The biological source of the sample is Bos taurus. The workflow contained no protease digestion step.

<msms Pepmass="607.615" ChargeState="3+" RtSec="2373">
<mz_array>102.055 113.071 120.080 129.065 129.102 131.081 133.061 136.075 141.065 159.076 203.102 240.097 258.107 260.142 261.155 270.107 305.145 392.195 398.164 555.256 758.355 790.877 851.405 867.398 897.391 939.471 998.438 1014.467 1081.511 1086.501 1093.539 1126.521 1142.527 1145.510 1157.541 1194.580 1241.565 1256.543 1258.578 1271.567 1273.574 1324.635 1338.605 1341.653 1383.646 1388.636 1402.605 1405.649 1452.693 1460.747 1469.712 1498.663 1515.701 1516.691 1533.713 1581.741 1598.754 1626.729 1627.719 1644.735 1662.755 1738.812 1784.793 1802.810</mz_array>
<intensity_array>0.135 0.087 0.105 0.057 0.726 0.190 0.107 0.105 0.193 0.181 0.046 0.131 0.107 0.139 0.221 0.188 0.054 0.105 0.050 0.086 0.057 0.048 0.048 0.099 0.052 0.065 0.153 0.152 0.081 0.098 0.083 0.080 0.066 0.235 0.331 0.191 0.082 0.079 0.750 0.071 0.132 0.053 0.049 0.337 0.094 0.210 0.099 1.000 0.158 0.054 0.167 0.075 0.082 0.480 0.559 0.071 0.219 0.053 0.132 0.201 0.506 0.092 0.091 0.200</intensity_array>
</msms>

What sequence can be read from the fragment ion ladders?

Precursor m/z 607.615 at 3+ works out to 1819.823 Da neutral mass.

y ladder, starting at 19.018 for water plus a proton, read from the C-terminus:
y1 133.061: +114.043 = N
y2 261.155: +128.094 = K
y3 392.195: +131.040 = M
y4 555.256: +163.061 = Y
y(n) 939.471: +384.215 = an unresolved gap
y(n) 1086.501: +147.030 = M(+15.99)
y(n) 1157.541: +71.040 = A
y(n) 1258.578: +101.037 = T
y(n) 1405.649: +147.071 = F
y(n) 1533.713: +128.064 = Q
y(n) 1662.755: +129.042 = E
What is left from the last y ion to MH+: 158.08 = a mass that would fit A + S, or G + T

These steps get as far as {158.08}EQFTAM(+15.99){384.215}YMKN, leaving the gaps open.

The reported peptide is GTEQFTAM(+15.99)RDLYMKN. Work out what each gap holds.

The gap of 158.08 is GT, calculated 158.069.
The gap of 384.215 is RDL, calculated 384.212.
Calculated mass 1819.823 Da; observed 1819.823 Da.

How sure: near certain, 99%
Annotated peaks: y1 (133.061); y2 (261.155); y2^2 (131.081); y3 (392.195); y4 (555.256); y7 (939.471); y8 (1086.501); y9 (1157.541); y10 (1258.578); y11 (1405.649); y12 (1533.713); y13 (1662.755); b2 (159.076); y9-64 (1093.539); y10-17 (1241.565); y11-64 (1341.653); y11-17 (1388.636); y12-64 (1469.712); y12-18 (1515.701); y12-17 (1516.691); y12-18^2 (758.355); y13-64 (1598.754); y13-18 (1644.735); b2-18 (141.065); b3-18 (270.107); b4-18 (398.164); int EQ-18 (240.097); int EQ (258.107); int MK (260.142); imm E (102.055); imm F (120.080); imm Y (136.075)